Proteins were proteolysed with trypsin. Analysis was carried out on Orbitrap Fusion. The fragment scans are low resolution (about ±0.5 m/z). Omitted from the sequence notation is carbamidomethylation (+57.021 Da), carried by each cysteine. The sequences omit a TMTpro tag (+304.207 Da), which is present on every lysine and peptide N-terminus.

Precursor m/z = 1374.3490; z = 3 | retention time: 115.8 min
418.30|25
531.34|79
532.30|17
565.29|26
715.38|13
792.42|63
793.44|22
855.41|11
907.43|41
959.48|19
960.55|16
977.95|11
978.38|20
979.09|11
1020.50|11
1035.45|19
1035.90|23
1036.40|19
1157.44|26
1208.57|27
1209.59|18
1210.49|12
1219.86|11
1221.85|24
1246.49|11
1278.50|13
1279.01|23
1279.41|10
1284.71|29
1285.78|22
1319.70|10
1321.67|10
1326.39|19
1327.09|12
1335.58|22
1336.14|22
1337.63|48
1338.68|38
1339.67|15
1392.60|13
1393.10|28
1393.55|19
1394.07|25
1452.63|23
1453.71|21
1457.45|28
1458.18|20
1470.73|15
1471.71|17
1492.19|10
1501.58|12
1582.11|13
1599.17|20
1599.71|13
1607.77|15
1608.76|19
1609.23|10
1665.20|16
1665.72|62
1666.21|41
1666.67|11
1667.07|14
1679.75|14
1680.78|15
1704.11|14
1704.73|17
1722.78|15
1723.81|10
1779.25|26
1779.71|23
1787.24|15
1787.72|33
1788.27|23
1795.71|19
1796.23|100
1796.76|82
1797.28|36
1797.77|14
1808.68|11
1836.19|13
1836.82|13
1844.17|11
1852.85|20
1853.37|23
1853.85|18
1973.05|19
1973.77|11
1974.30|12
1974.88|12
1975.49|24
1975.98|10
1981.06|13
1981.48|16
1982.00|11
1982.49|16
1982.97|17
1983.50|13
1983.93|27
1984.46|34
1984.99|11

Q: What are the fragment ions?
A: y(2) 565.29, y(4) 792.42, y(5) 907.43, y(6) 1020.50, y(8) 1208.57, y(9) 1337.63, y(10) 1452.63, y(12) 1679.75, y(28)(2+) 1796.23, y(29)(2+) 1852.85, b(1) 418.30, b(2) 531.34, b(4) 715.38, b(6) 959.48, b(9) 1284.71, b(10) 1470.73, b(14)(2+) 977.95, b(15)(2+) 1035.45, b(18)(2+) 1221.85, b(19)(2+) 1279.01, b(20)(2+) 1335.58, b(21)(2+) 1393.10, b(22)(2+) 1457.45, b(26)(2+) 1665.72, b(27)(2+) 1722.78, b(28)(2+) 1779.25, y(9)-H2O 1319.70, b(11) or b(25)(2+) 1607.77, b(2) M+1 532.30, y(4) M+1 793.44, y(8) M+1 1209.59, b(9) M+1 1285.78, y(9) M+1 1338.68, y(10) M+1 1453.71, b(10) M+1 1471.71, y(12) M+1 1680.78

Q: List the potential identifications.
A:
  LIPSPFPEVWHTMDDNEENLDESTIDNLNK, 0.99